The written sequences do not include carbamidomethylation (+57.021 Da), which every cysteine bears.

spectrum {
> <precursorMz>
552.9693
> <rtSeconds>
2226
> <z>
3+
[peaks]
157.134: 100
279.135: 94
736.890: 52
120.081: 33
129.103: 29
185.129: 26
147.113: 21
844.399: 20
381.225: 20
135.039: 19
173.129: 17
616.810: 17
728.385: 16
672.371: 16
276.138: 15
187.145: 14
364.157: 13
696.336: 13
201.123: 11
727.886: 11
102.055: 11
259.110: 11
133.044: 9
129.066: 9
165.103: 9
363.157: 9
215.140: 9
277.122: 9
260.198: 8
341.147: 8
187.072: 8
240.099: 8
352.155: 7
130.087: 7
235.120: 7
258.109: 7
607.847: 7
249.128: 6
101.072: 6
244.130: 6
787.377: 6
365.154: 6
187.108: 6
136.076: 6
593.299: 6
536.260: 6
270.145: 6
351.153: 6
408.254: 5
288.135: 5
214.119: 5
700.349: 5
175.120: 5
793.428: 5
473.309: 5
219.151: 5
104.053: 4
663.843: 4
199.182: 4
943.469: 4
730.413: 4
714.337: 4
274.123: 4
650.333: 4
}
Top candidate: AIEEGRADDKVNVLK
Match confidence: high, 99%
Competing matches: none close
PTMs: none; Chemical formula: C70H121N21O25; Theoretical neutral mass: 1655.8842 Da; Bonds covered: 8 of 14; Protein: Glycine cleavage system P protein (AXG93_1062s1130, A0A176W5Y8); Position in protein: 961-975; Order taken from the database: G5-D8, D9-V11, N12-V13
Matched peaks:
- a2, 157.134
- y13 2+, 736.890
- y1-H2O, 129.103
- b2, 185.129
- y1, 147.113
- y13-H2O 2+ iso1, 728.385
- y12 2+, 672.371
- y13-H2O 2+, 727.886
- immonium E, 102.055
- y2, 260.198
- y1-NH3, 130.087
- y11 2+, 607.847
- y7 2+, 408.254
- y14 2+, 793.428
- y4, 473.309
Another precursor seems to contribute: QQTVAGEVGSSTMPHK/3 at m/z 552.94, with y3 381.225, y6 700.349, y7 787.377, y8 844.399, y9 943.469

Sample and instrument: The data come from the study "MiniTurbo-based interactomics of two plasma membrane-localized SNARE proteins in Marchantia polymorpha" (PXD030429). The origin of the sample is Marchantia polymorpha. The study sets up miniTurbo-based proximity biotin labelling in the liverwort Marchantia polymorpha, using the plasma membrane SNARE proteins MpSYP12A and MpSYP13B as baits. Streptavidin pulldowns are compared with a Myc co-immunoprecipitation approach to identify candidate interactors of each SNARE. Proteolysis: trypsin. Acquisition: HCD on Q Exactive.